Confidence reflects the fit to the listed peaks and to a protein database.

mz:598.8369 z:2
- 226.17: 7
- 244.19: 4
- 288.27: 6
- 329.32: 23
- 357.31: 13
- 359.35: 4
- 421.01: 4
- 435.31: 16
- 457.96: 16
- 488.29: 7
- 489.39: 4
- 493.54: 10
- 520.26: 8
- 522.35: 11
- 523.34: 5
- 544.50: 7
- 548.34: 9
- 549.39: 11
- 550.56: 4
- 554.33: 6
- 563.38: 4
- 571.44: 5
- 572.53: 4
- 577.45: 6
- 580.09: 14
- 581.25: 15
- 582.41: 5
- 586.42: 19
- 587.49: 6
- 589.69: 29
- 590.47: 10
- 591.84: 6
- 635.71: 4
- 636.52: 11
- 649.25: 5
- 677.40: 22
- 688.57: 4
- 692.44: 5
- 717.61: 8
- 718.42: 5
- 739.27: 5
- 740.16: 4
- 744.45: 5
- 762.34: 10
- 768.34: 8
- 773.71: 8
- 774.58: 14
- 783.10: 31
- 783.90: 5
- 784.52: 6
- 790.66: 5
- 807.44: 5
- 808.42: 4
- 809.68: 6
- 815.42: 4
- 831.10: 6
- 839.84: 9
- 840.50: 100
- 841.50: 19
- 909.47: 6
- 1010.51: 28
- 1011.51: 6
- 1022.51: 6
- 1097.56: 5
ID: VSGIYELFLR 0.99
Modified residues: none
Molecular formula: C57H89N13O15
Calculated mass: 1195.6601 Da
Error: -0.7 ppm
Share of listed intensity explained: 47%
Observed mass: 1195.659 Da
Residues the ladder does not order: none
Explained peaks:
  288.27 y2
  435.31 y3
  548.34 y4
  677.40 y5
  840.50 y6
  1010.51 y8
  1097.56 y9
  549.39 y9++
  244.19 b3
  357.31 b4
  520.26 b5
  649.25 b6
  762.34 b7
  909.47 b8
  1022.51 b9
  226.17 b3-H2O
  744.45 b7-H2O
  589.69 p-H2O++
  841.50 y6 isotope
  1011.51 y8 isotope

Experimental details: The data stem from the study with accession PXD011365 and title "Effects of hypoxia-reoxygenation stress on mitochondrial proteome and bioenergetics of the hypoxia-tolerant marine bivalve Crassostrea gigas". Organism(s): Magallana gigas. The digesting enzyme was trypsin. Expect fragment mass errors of up to 0.5 m/z.